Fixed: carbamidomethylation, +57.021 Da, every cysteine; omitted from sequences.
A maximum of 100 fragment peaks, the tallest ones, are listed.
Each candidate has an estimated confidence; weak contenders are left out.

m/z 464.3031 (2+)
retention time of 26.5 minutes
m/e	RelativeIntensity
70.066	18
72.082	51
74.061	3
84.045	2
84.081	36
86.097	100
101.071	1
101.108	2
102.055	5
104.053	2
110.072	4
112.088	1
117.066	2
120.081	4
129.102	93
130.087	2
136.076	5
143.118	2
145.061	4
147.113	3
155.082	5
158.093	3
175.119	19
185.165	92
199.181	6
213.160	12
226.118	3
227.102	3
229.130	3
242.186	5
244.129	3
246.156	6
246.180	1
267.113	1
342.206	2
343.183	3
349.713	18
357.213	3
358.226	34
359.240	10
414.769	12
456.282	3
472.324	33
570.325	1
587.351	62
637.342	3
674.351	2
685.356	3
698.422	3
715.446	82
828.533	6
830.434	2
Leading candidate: VIKDIIAR - very high
Modifications: none | Molecular formula: C42H78N12O11 | Calculated monoisotopic mass: 926.5913 Da | Precursor error: +0.4 ppm | Share of listed intensity explained: 76% | Bond coverage: 7 of 7 | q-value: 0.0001 | Neutral mass: 926.592 Da
Matched peaks:
mz,ion
175.119,y1
246.156,y2
359.240,y3
472.324,y4
587.351,y5
715.446,y6
358.226,y6^2
828.533,y7
414.769,y7^2
213.160,b2
456.282,b4
158.093,y1-17
229.130,y2-17
570.325,y5-17
698.422,y6-17
349.713,y6-17^2
185.165,a2
242.186,int IK
244.129,int KD
357.213,int IKD
72.082,imm. V
84.081,imm. K-17
86.097,imm. L/I
101.108,imm. K
112.088,imm. R-17

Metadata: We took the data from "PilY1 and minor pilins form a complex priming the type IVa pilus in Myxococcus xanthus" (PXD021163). Species sampled: Myxococcus xanthus DK 1622. Experimental condition: strain: DK1622 derivative. Digest: trypsin. The spectra were recorded on Q Exactive.